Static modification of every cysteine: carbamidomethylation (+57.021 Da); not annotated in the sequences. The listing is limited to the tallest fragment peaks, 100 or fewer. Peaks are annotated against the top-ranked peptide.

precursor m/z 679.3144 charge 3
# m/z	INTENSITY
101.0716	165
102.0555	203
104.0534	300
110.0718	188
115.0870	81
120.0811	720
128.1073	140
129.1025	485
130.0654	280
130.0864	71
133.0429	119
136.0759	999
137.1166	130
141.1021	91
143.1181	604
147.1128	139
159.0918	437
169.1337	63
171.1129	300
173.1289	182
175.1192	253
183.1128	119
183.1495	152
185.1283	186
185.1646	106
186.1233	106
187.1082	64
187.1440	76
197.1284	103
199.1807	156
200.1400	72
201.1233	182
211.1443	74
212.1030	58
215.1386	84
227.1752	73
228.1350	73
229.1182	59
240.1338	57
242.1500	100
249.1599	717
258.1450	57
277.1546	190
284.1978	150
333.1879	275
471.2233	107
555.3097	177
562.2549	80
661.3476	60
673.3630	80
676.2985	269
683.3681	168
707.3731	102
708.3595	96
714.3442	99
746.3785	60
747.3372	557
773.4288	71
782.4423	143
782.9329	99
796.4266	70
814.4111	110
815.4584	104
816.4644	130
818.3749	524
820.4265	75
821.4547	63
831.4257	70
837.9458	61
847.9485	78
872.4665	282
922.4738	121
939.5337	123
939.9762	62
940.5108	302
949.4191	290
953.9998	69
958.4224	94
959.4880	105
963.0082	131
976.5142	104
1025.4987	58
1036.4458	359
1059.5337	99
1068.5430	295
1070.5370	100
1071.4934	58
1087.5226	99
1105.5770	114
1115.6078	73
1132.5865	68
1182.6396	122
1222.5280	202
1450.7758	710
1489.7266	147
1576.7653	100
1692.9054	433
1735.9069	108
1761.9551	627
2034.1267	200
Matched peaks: y1 (175.1192); y3 (333.1879); y5 (562.2549); y6 (676.2985); y7 (747.3372); y8 (818.3749); y9 (949.4191); y10 (1036.4458); y11 (1222.5280); b2 (171.1129); b9 (814.4111); b11 (1087.5226); a2 (143.1181); a3 (258.1450); internal GGP (212.1030); M immonium (104.0534); F immonium (120.0811); W immonium (159.0918)
Plausible peptides:
1. AVDGFGGPIWSMAANNDGTR | 99%
Modifications: none | Molecular formula: C87H130N26O29S | Calculated mass: 2034.9218 Da | Backbone bonds with an ion: 10 of 19 | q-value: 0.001 | Protein's organism: Gallus gallus

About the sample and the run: Sample from Gallus gallus. Mitotic chromosome scaffolds isolated from SILAC-labelled cells with SMC2 on or off, mixed, digested and analysed by LC-MS/MS with HCD on an LTQ Orbitrap Velos. Conditions of this sample: material: mitotic chromosome scaffold; silac mix: SMC2 on versus SMC2 off. Cleaved with trypsin. The instrument was LTQ Orbitrap Velos.